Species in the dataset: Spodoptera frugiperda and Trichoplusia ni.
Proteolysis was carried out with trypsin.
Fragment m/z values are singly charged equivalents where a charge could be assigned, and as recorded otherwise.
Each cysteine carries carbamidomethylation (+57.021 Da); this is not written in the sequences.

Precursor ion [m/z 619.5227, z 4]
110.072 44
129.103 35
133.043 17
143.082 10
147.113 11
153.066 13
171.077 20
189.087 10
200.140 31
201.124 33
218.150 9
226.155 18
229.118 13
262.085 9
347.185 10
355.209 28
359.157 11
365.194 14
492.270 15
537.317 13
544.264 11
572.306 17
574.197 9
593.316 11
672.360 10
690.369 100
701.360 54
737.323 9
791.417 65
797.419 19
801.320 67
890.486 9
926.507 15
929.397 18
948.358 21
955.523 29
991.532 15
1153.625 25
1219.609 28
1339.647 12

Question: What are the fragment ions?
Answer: 147.11 is y(1) +K | 218.15 is y(2) +A | 355.21 is y(3) +H | 492.27 is y(4) +H | 593.32 is y(5) +T | 690.37 is y(6) +P | 791.42 is y(7) +T | 890.49 is y(8) +V | 991.53 is y(9) +T | 1339.65 is y(12) +STC | 365.19 is b(3) +NIH | 801.32 is b(7) | 948.36 is b(8) +M[Oxidation] | 129.10 is y(1)-18 | 201.12 is y(2)-17 | 672.36 is y(6)-18 | 347.19 is b(3)-18 | 737.32 is b(7)-64 | 200.14 is a(2) | 171.08 is internal ST-18 | 189.09 is internal ST | 262.09 is internal TC | 544.26 is internal PTHHA | 110.07 is imm(H) | 133.04 is imm(C(cam))

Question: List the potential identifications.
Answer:
* NIHSSM[Oxidation]DM[Oxidation]STSTCTVTPTHHAK, probability 0.99

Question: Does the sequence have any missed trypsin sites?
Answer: No, none.

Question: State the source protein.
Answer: Klarsicht protein isoform X1 (LOC118278077, A0A9R0ERB2, Spodoptera frugiperda), residues 657 to 678; number of other genes with the same peptide: 2.

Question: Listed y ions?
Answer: y1, y2, y3, y4, y5, y6, y7, y8, y9 and y12.

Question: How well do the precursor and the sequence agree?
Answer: Expected m/z 619.5229; deviation -0.3 ppm.